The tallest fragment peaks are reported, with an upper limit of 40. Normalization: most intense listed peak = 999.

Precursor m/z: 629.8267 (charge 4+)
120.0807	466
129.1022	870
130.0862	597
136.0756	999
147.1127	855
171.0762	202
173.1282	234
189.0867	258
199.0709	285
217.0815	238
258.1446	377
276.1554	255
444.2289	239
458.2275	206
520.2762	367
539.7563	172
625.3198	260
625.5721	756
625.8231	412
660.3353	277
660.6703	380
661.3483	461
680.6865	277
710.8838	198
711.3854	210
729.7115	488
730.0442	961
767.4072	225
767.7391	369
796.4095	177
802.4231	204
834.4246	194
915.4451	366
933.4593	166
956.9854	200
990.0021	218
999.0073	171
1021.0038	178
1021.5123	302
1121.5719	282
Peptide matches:
- ESIFYRHYVTVTC[Carbamidomethyl]RLAPFEK (confidence 99%)
Modifications: carbamidomethylation on C13
Elemental formula: C116H174N30O31S
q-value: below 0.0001
Source protein: Protein PTCD3 homolog, mitochondrial-like (LOC113508484, A0A7E5X4M0)
Location: 436-455
Measured neutral mass: 2515.278 Da
Order taken from the database: E1-S2, Y5-H7, T10-V11, T12-A16, P17-F18
Matched peaks: 120.08 is F immonium | 129.10 is y1-H2O | 130.09 is y1-NH3 | 136.08 is Y immonium | 147.11 is y1 | 189.09 is a2 | 199.07 is b2-H2O | 217.08 is b2 | 258.14 is y2-H2O | 276.16 is y2 | 458.23 is b7-H2O++ | 520.28 is y4 | 539.76 is b8-H2O++ | 625.32 is precursor-H2O++++ | 625.57 is precursor-NH3++++ | 625.82 is precursor-NH3++++ 13C | 661.35 is y11++ | 680.69 is y16+++ | 710.88 is y12++ | 711.39 is y12++ 13C | 729.71 is y17+++ | 730.04 is y17+++ 13C | 767.41 is y18+++ | 767.74 is y18+++ 13C | 915.45 is b7-H2O | 933.46 is b7 | 990.00 is b16-H2O++ | 999.01 is b16++ | 1121.57 is y9

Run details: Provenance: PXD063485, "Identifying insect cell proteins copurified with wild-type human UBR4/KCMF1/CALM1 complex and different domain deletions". Organism: Trichoplusia ni. Conditions of this sample: strain: High Five cells; material: purified recombinant human UBR4/KCMF1/CALM1 complex with copurified insect proteins; extract: HisTrap affinity and size-exclusion purification. Cleaved with trypsin. Precursors were fragmented using HCD; instrument: Orbitrap Exploris 480.